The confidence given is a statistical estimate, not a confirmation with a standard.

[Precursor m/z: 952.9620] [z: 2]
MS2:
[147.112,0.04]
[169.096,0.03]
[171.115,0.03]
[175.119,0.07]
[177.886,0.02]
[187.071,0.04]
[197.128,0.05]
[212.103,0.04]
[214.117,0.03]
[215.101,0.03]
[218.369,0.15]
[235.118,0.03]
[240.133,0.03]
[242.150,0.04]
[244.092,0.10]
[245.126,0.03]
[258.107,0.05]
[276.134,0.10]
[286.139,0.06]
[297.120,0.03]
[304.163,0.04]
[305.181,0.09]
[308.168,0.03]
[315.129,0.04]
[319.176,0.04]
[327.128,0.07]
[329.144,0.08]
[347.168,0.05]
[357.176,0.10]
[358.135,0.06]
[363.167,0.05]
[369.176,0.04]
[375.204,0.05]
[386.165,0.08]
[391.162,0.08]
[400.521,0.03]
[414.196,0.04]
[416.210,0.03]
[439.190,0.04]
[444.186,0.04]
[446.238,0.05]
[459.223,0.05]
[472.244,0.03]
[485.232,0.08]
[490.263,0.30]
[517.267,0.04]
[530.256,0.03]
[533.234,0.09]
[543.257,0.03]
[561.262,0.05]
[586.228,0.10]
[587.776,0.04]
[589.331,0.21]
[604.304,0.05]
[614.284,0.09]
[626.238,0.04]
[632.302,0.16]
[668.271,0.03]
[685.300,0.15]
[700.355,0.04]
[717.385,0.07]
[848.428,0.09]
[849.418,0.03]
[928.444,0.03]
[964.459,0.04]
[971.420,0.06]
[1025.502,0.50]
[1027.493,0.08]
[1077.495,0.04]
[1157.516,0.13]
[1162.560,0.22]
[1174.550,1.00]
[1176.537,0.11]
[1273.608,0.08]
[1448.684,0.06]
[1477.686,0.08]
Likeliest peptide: AAVDAGFVPNDMQVGQTGK (confident, 99%)
PTMs: none
Formula: C81H129N23O28S
Share of listed intensity explained: 57%
Bond coverage: 12 of 18
Taxon: Homo sapiens
Labelled peaks: 147.112 [y1], 305.181 [y3], 490.263 [y5], 589.331 [y6], 717.385 [y7], 848.428 [y8], 1077.495 [y10], 1174.550 [y11], 587.776 [y11^2], 1273.608 [y12], 242.150 [b3], 357.176 [b4], 485.232 [b6], 632.302 [b7], 416.210 [y4-NH3], 472.244 [y5-H2O], 700.355 [y7-NH3], 1157.516 [y11-NH3], 614.284 [b7-H2O], 604.304 [a7], 187.071 [int DA], 197.128 [int VP], 212.103 [int PN], 215.101 [int VD], 244.092 [int DAG], 276.134 [int AGF], 286.139 [int AVD], 304.163 [int GFV], 327.128 [int PND], 375.204 [int AGFV], 391.162 [int DAGF], 586.228 [int PNDMQ], 685.300 [int PNDMQV]

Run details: Species sampled: Homo sapiens. Conditions of this sample: material: cells; extract: streptavidin pull-down of biotinylated proteins. Cleavage enzyme: trypsin. Spectra were acquired on Q Exactive HF. The software merged each recognised isotope cluster into one peak at charge 1.